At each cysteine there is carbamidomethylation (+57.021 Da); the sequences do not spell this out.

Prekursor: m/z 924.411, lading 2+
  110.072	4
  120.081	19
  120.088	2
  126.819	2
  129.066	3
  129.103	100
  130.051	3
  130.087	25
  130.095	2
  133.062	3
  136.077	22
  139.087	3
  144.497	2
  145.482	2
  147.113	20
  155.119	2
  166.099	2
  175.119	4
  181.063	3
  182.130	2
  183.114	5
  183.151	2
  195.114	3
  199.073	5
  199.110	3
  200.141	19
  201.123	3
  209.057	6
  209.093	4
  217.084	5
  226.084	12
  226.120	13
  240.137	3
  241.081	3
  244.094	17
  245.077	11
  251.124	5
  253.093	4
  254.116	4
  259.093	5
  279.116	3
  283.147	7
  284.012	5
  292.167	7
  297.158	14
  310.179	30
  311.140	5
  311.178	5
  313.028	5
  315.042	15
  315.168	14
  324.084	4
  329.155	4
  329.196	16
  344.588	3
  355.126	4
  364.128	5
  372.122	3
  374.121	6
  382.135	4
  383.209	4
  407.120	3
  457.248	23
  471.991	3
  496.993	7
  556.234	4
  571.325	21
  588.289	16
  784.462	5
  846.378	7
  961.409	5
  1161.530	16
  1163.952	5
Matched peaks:
y1: 147.113
y2: 310.179
y3: 457.248
y4: 588.289
y6: 846.378
y7: 961.409
y9: 1161.530
b2: 200.141
b3: 315.168
y1-H2O: 129.103
y1-NH3: 130.087
y2-H2O: 292.167
b2-H2O: 182.130
b2-NH3: 183.114
b3-H2O: 297.158
int(DEE): 374.121
Imm-F: 120.081
Imm-Y: 136.077
Suggested sequence: AKDQ[Deamidated]NESLDEEMFYK (weak); AKDQN[Deamidated]ESLDEEMFYK (weak); AKDQNESLDEEMFYK via the M+1 peak (very weak)
Protein match: Fermitin family homolog 2 (FERMT2, Q96AC1)
Protein positions: 660-674
Species: Homo sapiens

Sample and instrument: Source species: Homo sapiens. Proteins were proteolysed with trypsin. The experiment used HCD for fragmentation.